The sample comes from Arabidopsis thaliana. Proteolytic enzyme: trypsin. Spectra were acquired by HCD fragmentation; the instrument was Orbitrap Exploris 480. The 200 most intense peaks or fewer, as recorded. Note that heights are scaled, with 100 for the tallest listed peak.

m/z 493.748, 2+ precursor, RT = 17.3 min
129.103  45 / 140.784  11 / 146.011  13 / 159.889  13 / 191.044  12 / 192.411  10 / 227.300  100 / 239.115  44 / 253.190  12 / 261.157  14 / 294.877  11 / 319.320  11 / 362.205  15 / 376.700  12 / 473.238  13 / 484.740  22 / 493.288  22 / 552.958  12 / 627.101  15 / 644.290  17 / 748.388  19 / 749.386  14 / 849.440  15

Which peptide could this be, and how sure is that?
HTIGSETNK [99%]

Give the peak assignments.
y2 (261.157) | y3 (362.205) | y7 (748.388) | y8 (849.440) | b2 (239.115) | y1-18 (129.103) | y4-18 (473.238) | y7 isotope (749.386)

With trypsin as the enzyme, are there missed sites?
No missed cleavages.

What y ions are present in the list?
y2, y3, y7 and y8.

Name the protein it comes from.
Protein ABA AND ROS SENSITIVE 1 (ARS1, Q9M8S7), residues 132 to 140 (shared; other genes: 3).